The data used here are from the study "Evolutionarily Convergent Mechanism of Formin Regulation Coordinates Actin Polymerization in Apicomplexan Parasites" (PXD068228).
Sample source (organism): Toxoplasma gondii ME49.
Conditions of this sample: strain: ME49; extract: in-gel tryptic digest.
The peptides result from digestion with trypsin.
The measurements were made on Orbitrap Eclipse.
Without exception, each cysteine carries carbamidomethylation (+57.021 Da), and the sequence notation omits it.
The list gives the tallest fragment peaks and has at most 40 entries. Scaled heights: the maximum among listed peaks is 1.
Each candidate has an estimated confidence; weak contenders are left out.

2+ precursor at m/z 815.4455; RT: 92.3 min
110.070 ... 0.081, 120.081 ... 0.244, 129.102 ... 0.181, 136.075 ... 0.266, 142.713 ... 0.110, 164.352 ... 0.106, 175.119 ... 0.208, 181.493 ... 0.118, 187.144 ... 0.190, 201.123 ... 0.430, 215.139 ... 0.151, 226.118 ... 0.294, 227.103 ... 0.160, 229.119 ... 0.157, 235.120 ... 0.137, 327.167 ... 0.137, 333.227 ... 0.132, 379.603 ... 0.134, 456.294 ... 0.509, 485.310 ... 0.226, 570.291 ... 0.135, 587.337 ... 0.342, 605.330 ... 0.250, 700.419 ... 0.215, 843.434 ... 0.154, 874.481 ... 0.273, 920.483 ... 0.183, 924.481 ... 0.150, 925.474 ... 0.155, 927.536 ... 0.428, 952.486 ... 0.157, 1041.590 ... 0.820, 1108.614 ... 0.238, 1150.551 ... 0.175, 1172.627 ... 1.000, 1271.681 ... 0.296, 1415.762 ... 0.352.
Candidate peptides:
1) ITGSVMNINIMPALR (almost certain, 99%)
Modifications: none
Formula: C70H124N20O20S2
Monoisotopic mass: 1628.8742 Da
Share of listed intensity explained: 49%
Bonds covered: 9 of 14
Protein: Phosphatidylserine decarboxylase proenzyme, mitochondrial (TGME49_225550, S8F0R8)
Observed mass: 1628.876 Da
Stretches of unproven order: I1-T2, G3-S4, I8-N9, P12-L14
Ions assigned: 175.119 = y1; 187.144 = a2; 215.139 = b2; 456.294 = y4; 587.337 = y5; 700.419 = y6; 927.536 = y8; 1041.590 = y9; 1172.627 = y10; 1271.681 = y11; 1415.762 = y13